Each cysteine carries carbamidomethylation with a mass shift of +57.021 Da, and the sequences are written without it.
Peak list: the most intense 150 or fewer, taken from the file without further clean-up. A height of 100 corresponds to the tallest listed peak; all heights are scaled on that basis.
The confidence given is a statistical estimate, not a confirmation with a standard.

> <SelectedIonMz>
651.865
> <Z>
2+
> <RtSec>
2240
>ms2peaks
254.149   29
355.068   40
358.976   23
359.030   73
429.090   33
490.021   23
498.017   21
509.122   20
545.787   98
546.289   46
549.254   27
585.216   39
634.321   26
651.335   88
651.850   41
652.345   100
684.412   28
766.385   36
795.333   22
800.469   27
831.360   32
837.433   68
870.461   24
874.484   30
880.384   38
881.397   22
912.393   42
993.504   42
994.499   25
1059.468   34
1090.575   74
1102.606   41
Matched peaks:
  254.149 PGV internal
  545.787 y10^2
  546.289 y10^2 isotope
  684.412 b7
  766.385 y6
  837.433 y7
  993.504 y9
  1090.575 y10
ID: VLPGVAFLEMAR
How sure: 90%
Modifications: none
Formula: C60H99N15O15S
Calculated monoisotopic mass: 1301.7166 Da
Intensity explained: 32%
Bond coverage: 5 of 11
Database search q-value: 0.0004
Source protein: Mixed type I polyketide synthase-peptide synthetase (MXAN_3933, Q1D5G0)
Residues: 3651-3662
Neutral mass: 1301.715 Da
Stretches of unproven order: V1-L2, G4-V5, L8-R12

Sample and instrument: Sample origin: Myxococcus xanthus DK 1622. Sample conditions: strain: DK1622 background; material: cells. The proteins underwent trypsin digestion. Instrument used: Orbitrap Exploris 480. Fragmentation used: HCD.